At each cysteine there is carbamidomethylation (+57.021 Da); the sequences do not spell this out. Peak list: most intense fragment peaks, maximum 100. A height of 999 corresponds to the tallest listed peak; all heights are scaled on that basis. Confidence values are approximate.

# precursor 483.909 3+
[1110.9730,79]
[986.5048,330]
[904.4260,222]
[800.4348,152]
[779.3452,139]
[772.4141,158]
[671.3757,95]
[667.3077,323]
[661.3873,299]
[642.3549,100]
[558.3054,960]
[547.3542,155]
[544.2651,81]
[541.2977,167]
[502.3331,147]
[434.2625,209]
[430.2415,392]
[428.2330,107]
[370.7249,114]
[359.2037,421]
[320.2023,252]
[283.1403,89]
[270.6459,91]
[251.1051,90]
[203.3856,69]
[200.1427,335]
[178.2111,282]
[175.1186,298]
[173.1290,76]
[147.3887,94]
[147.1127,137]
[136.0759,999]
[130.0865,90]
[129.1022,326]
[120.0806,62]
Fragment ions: Imm-Y = 136.0759 | y1 = 175.1186 | a2 = 251.1051 | y5-H2O++ = 270.6459 | y3 = 359.2037 | y4 = 430.2415 | y5 = 558.3054 | y6 = 671.3757 | b6 = 779.3452 | y7 = 800.4348 | y8 = 986.5048
Proposed sequence: YDGKWEIQAPSR
Estimated confidence: high
Other possibilities: none in contention
Molecular formula: C65H96N18O20; Explained intensity: 50%; Backbone bonds with an ion: 7 of 11; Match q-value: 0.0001; From protein: Calnexin (LOC113508548, A0A7E5X4Y7); Residues: 89-100; Measured neutral mass: 1448.705 Da; Order not shown by the fragments: Y1-K4, P10-S11

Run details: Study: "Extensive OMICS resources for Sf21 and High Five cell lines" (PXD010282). The study covers Spodoptera frugiperda and Trichoplusia ni. Experimental condition: strain: High Five; material: cells; extract: tryptic peptides, high pH reversed-phase prefractionated; method: MaxQuant Andromeda peak list, HCD FTMS. The sample was digested using trypsin. The software merged each recognised isotope cluster into one peak at charge 1.